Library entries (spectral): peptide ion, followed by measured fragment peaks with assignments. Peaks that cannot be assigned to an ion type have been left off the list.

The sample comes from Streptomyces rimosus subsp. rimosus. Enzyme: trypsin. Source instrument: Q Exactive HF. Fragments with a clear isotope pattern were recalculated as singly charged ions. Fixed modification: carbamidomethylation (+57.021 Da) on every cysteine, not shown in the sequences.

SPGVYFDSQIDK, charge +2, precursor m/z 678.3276
101.072 49 imm(Q)
129.103 219 y1-H2O
130.087 56 y1-NH3
136.076 203 imm(Y)
147.113 124 y1
155.082 239 internal-PG
157.098 519 a2
185.093 325 b2
216.099 76 internal-SQ
224.104 119 b3-H2O
242.114 863 b3
254.151 196 internal-PGV
262.141 234 y2
283.146 61 internal-YF-CO
311.140 44 internal-YF
313.188 562 a4
323.173 82 b4-H2O
331.125 54 internal-DSQ
341.183 232 b4
375.225 143 y3
417.216 47 internal-PGVY
426.165 69 internal-YFD
444.210 52 internal-DSQI
478.196 55 internal-FDSQ
503.285 47 y4
504.243 49 b5
590.317 281 y5
705.343 255 y6
852.412 480 y7
1015.476 999 y8
1114.545 132 y9
1171.566 402 y10
1268.618 191 y11
Match probability: 99%

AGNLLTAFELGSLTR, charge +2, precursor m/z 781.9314
120.081 43 imm(F)
129.066 45 b2
172.072 27 internal-GN
175.119 89 y1
200.140 40 internal-NL-CO
228.135 36 internal-NL
243.110 472 b3
276.168 24 y2
285.157 52 internal-GNL
328.198 211 a4
356.194 186 b4
441.283 57 a5
452.252 56 b5-NH3
469.279 35 b5
476.285 41 y4
533.306 143 y5
646.394 165 y6
775.433 156 y7
922.501 393 y8
993.539 404 y9
1076.578 46 y10-H2O
1094.587 999 y10
1189.661 57 y11-H2O
1207.671 469 y11
1320.756 46 y12
Match probability: 99%

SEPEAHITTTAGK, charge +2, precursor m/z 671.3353
110.072 295 imm(H)
129.103 121 y1-H2O
147.113 72 y1
181.109 119 internal-AH-CO
189.088 175 a2
199.108 53 internal-EP-CO
204.135 128 y2
209.104 223 internal-AH
217.083 118 b2
227.103 108 internal-EP
275.173 54 y3
298.141 91 internal-PEA
414.734 54 y8^2
435.199 53 internal-PEAH
450.255 68 y9^2
548.285 60 internal-PEAHI
578.316 141 y6
691.404 125 y7
828.457 111 y8
899.497 88 y9
1125.593 999 y11
1236.619 78 y12-H2O
Match probability: 99%

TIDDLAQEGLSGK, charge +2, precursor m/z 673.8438
101.072 109 imm(Q)
129.103 106 y1-H2O
147.113 65 y1
187.145 999 a2
204.135 58 y2
215.140 211 b2
291.167 110 y3
344.146 63 internal-IDD
387.189 76 internal-EGLS
445.195 58 b4
590.319 101 y6
701.352 81 y7-NH3
718.376 308 y7
789.413 532 y8
1017.528 82 y10
1132.553 331 y11
Match probability: 99%

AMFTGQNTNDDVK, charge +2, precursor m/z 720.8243
101.072 93 imm(Q)
120.081 999 imm(F)
129.103 181 y1-H2O
130.087 102 y1-NH3
147.113 228 y1
175.090 652 a2
203.085 600 b2
221.129 249 internal-FT-CO
246.182 258 y2
249.124 204 internal-FT
350.154 121 b3
590.276 239 y5
691.326 231 y6
805.369 376 y7
916.400 80 y8-NH3
990.447 786 y9
1091.500 680 y10
1238.560 199 y11
Match probability: 99%